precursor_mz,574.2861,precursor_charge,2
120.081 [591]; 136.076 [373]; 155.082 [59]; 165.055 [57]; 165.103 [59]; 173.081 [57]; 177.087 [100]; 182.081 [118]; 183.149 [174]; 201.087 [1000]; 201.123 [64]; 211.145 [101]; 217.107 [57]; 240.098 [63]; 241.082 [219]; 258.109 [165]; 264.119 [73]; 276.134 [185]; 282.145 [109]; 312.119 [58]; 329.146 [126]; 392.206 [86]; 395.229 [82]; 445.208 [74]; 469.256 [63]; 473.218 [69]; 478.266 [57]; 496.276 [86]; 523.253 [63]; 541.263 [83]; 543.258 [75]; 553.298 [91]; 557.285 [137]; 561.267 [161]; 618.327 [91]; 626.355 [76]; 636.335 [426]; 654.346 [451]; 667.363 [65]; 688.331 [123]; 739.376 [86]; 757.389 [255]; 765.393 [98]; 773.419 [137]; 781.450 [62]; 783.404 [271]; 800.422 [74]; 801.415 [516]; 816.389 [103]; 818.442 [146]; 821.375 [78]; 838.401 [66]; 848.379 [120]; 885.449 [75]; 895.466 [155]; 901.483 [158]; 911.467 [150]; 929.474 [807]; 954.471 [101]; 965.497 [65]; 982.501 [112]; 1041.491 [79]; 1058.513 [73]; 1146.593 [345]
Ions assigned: b2 +LP at 211.145, b4 +PS at 395.229, b5 +T at 496.276, b6 +G at 553.298, b7 +T at 654.346, b8 +F at 801.415, b9 +Q at 929.474, b10 +E at 1058.513, y2-H2O at 201.087, y3-H2O at 329.146, b5-H2O at 478.266, b7-H2O at 636.335, b8-H2O at 783.404, b9-H2O at 911.467, b10-NH3 at 1041.491, a2 at 183.149, a7 at 626.355, a8 at 773.419, a9 at 901.483, internal QE-H2O at 240.098, internal QE at 258.109, internal FQ at 276.134, internal PPS at 282.145, internal PPSTGT at 541.263, imm F at 120.081
Proposed peptide: LPPSTGTFQEA (98%)
Modifications: none
Molecular formula: C51H78N12O18
Calculated monoisotopic mass: 1146.5557 Da
Precursor mass error: +1.7 ppm
Explained intensity: 59%
From protein: Talin-1 (TLN1, Q9Y490)
Position in protein: 1228-1238
Protein's organism: Homo sapiens
Order taken from the database: L1-P2, P3-S4

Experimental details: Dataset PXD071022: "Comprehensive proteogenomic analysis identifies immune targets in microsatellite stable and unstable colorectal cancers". Sample origin: Homo sapiens. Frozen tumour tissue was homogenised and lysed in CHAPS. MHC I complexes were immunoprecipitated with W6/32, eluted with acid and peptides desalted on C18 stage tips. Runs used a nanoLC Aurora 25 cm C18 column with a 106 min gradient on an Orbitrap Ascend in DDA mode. The sample: material: primary tumor tissue (large intestine); clinical group: mucinous adenocarcinoma; extract: HLA class I peptides (W6/32 immunoprecipitation). A protease was not used on the sample before the peptides were measured. Tandem mass spectra were obtained on Orbitrap Ascend.